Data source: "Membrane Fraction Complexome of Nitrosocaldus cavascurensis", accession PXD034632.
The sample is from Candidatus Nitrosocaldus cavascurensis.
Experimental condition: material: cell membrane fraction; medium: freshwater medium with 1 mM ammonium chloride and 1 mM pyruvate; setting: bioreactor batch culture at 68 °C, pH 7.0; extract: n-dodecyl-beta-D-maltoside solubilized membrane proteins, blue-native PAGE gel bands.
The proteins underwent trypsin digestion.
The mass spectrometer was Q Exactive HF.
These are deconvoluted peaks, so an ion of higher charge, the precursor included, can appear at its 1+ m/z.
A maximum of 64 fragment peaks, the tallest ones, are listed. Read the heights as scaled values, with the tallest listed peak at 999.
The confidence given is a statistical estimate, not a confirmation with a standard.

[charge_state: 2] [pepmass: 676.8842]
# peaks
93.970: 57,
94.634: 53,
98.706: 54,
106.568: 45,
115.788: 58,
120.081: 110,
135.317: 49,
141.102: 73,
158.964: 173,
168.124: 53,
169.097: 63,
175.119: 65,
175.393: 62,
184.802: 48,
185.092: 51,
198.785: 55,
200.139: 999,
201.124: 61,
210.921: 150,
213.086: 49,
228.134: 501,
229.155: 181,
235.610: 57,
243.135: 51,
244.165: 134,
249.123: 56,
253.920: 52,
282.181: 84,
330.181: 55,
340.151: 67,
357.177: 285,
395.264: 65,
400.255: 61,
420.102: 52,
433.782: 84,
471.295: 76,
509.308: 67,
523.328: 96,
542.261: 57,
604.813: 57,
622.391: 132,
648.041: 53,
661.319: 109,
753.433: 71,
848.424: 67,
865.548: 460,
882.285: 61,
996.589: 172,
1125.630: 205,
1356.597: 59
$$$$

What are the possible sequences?
NIEMPAIIAGVPK 0.99

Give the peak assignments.
141.102: PA-CO internal | 169.097: PA internal | 200.139: a2 | 228.134: b2 | 243.135: IE internal | 244.165: y2 | 282.181: PAI internal | 340.151: b3-NH3 | 357.177: b3 | 395.264: PAII internal | 400.255: y4 | 471.295: y5 | 865.548: y9 | 996.589: y10 | 1125.630: y11

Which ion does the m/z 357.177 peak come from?
Ion b3 is the peak at m/z 357.177: the first 3 residues (NIE), charge 1+.

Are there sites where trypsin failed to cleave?
There are none.

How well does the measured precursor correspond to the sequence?
Against the calculated m/z of 676.8840, the error is +0.4 ppm.

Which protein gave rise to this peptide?
Uncharacterized ABC transporter ATP-binding protein TM_0352 (NCAV_1627, A0A2K5AT18), residues 113 to 125.